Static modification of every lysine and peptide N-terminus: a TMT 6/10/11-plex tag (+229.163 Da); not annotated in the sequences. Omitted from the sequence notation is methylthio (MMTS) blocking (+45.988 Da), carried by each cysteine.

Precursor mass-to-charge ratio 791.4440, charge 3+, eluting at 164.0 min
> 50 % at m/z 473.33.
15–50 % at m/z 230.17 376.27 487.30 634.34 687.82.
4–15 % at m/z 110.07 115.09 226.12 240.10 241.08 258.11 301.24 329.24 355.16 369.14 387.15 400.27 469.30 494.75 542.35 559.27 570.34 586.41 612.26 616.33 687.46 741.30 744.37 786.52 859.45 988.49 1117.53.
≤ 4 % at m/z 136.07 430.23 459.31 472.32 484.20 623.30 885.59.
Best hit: VASM[Oxidation]PQEEQELVVTIPK
Estimated confidence: probable, 90%
PTMs: oxidation on M4; Formula: C99[13C]8H180N22[15N]2O33S; Calculated monoisotopic mass: 2371.3074 Da; Backbone bonds with an ion: 13 of 16
Explained peaks: 473.33 y2; 634.34 b4; 230.17 tag ion; 487.30 b3; 376.27 y1; 687.46 y4; 400.27 b2; 786.52 y5; 226.12 PQ internal; 329.24 b1; 258.11 QE internal; 988.49 b7; 570.34 b4-CH4SO; 586.41 y3; 1117.53 b8; 355.16 PQE internal; 469.30 b3-H2O; 240.10 QE-H2O internal; 301.24 a1; 741.30 PQEEQE internal; 859.45 b6; 616.33 b4-H2O; 369.14 QEE-H2O internal; 612.26 PQEEQ internal; 387.15 QEE internal; 885.59 y6; 484.20 PQEE internal; 459.31 a3

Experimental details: The study's record names Mus musculus and Rattus norvegicus. Digestion enzyme: trypsin. Note that the instrument was Q Exactive HF.